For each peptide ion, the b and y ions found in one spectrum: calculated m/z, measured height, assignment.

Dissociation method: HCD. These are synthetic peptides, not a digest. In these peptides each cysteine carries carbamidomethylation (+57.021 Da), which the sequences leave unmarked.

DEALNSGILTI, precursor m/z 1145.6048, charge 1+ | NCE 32
233.150 10 "y2"
245.077 40 "b2"
316.114 100 "b3"
346.234 8 "y3"
429.198 51 "b4"
543.241 18 "b5"
630.273 19 "b6"
687.294 44 "b7"
800.378 39 "b8"
913.463 8 "b9"

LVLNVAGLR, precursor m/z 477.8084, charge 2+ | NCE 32
175.119 5 "y1"
213.160 33 "b2"
326.244 2 "b3"
345.224 10 "y3"
416.262 27 "y4"
440.287 2 "b4"
515.330 19 "y5"
629.373 44 "y6"
742.457 100 "y7"
841.525 9 "y8"

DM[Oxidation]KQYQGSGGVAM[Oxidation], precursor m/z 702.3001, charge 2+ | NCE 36
166.053 91 "y1"
237.090 100 "y2"
263.070 9 "b2"
336.159 5 "y3"
391.165 4 "b3"
393.180 4 "y4"
450.202 5 "y5"
519.223 12 "b4"
534.724 5 "b10++"
537.234 2 "y6"
594.255 7 "y7"
682.286 7 "b5"
722.314 3 "y8"
810.345 5 "b6"
867.367 2 "b7"
885.377 1 "y9"
954.399 1 "b8"
1011.420 1 "b9"
1068.442 6 "b10"
1167.510 3 "b11"
1238.547 2 "b12"

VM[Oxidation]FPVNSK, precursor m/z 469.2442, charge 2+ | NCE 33
147.113 9 "y1"
234.145 12 "y2"
247.111 42 "b2"
272.658 6 "y5++"
348.188 43 "y3"
394.180 3 "b3"
419.710 3 "y7++"
447.256 12 "y4"
544.309 100 "y5"
691.377 81 "y6"
838.413 12 "y7"

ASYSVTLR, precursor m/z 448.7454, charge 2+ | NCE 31
159.076 12 "b2"
175.119 11 "y1"
288.203 3 "y2"
369.711 2 "y6++"
389.251 24 "y3"
409.172 1 "b4"
488.319 32 "y4"
575.351 100 "y5"
738.414 49 "y6"
825.446 15 "y7"

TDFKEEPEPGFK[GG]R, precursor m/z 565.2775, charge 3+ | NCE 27
175.119 5 "y1"
217.082 16 "b2"
359.703 94 "y5++"
364.150 3 "b3"
375.669 3 "b6++"
417.257 3 "y2"
424.195 13 "b7++"
472.751 5 "y7++"
488.717 4 "b8++"
492.245 2 "b4"
564.325 7 "y3"
621.347 21 "y4"
665.841 2 "y10++"
718.399 100 "y5"
739.375 14 "y11++"
750.330 31 "b6"
760.357 11 "b12++"
796.889 6 "y12++"
847.383 6 "b7"
944.495 4 "y7"
976.426 25 "b8"

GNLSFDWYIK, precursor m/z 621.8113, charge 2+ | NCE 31
147.113 27 "y1"
172.072 100 "b2"
260.197 18 "y2"
285.156 17 "b3"
372.188 4 "b4"
423.260 23 "y3"
609.340 29 "y4"
724.366 29 "y5"
871.435 61 "y6"
958.467 94 "y7"
1071.551 21 "y8"

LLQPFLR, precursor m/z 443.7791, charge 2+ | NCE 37
175.119 39 "y1"
227.175 10 "b2"
266.666 5 "y4++"
288.203 13 "y2"
435.271 17 "y3"
532.324 100 "y4"
660.383 21 "y5"
773.467 7 "y6"

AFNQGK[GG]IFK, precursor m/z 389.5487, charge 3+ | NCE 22
147.113 56 "y1"
219.113 49 "b2"
294.181 75 "y2"
325.205 10 "y4++"
353.716 28 "y5++"
407.265 26 "y3"
417.745 50 "y6++"
474.767 100 "y7++"
548.301 67 "y8++"
706.425 76 "y5"
760.374 8 "b6"
834.483 26 "y6"

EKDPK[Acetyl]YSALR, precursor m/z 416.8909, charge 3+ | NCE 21
175.119 6 "y1"
223.640 7 "y4++"
258.145 1 "b2"
288.203 9 "y2"
305.171 12 "y5++"
320.669 4 "b5++"
359.240 28 "y3"
373.172 15 "b3"
390.224 3 "y6++"
402.200 2 "b6++"
438.751 53 "y7++"
446.272 100 "y4"
496.264 4 "y8++"
560.311 5 "y9++"
609.336 97 "y5"
640.330 10 "b5"
779.441 2 "y6"

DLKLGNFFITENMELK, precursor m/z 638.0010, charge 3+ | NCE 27
147.113 8 "y1"
229.118 3 "b2"
260.197 7 "y2"
357.213 2 "b3"
389.239 3 "y3"
394.719 7 "b7++"
432.710 10 "y7++"
468.253 6 "b8++"
470.297 3 "b4"
489.252 6 "y8++"
520.280 5 "y4"
524.795 1 "b9++"
575.319 4 "b10++"
634.323 19 "y5"
636.321 1 "y10++"
641.362 16 "b6"
763.365 26 "y6"
788.430 51 "b7"
842.442 3 "y14++"
864.413 100 "y7"
935.499 28 "b8"
977.497 49 "y8"
1048.583 6 "b9"
1124.566 4 "y9"

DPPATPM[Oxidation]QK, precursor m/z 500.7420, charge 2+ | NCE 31
147.113 2 "y1"
213.087 32 "b2"
275.171 3 "y2"
310.140 8 "b3"
381.177 4 "b4"
394.702 25 "y7++"
422.207 2 "y3"
443.229 25 "y8++"
482.225 3 "b5"
519.260 36 "y4"
620.307 17 "y5"
691.344 18 "y6"
788.397 100 "y7"

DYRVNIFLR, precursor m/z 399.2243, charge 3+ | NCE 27
175.119 21 "y1"
218.103 3 "b3++"
218.139 5 "y3++"
274.681 2 "y4++"
279.098 2 "b2"
288.203 62 "y2"
324.659 5 "b5++"
435.199 16 "b3"
435.271 100 "y3"
459.288 39 "y7++"
534.267 13 "b4"
540.819 12 "y8++"
548.355 17 "y4"
648.310 53 "b5"
662.398 6 "y5"
761.394 8 "b6"